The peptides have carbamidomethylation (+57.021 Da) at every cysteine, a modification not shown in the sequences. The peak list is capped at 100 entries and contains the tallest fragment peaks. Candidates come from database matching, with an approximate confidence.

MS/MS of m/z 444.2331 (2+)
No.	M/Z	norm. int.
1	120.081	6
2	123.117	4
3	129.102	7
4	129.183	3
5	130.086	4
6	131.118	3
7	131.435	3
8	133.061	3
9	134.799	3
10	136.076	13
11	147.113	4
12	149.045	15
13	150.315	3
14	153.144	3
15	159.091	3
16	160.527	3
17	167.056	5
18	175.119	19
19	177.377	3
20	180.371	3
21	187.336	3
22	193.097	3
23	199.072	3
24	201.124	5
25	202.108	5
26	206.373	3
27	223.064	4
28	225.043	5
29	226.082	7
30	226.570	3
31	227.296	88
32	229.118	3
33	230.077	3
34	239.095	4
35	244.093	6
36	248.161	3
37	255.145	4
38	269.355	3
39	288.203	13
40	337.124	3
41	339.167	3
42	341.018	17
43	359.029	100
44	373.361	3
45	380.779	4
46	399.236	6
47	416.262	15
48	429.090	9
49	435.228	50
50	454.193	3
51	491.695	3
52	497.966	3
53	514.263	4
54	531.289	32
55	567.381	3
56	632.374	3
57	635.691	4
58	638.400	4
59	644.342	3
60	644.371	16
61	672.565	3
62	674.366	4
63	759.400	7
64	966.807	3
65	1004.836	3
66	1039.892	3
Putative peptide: QDLDQLR, almost certain, 99%
Elemental formula: C36H62N12O14 | Monoisotopic mass: 886.4508 Da | Share of listed intensity explained: 31% | Bond coverage: 6 of 6 | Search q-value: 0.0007 | Protein: Inositol 1,4,5-trisphosphate-gated calcium channel ITPR1 (ITPR1, Q14643) | Residues: 1127-1133 | Organism: Homo sapiens
Interpreted peaks: 175.119 y1 | 226.082 b2-H2O | 244.093 b2 | 288.203 y2 | 339.167 b3-H2O | 399.236 y3-NH3 | 416.262 y3 | 435.228 prec-H2O 2+ | 454.193 b4-H2O | 514.263 y4-NH3 | 531.289 y4 | 644.371 y5 | 759.400 y6

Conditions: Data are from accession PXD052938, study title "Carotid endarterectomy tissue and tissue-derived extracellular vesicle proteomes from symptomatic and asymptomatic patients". Taxon: Homo sapiens. Cleaved with trypsin. Mass spectrometer: Orbitrap Exploris 480. Fragmentation method: HCD.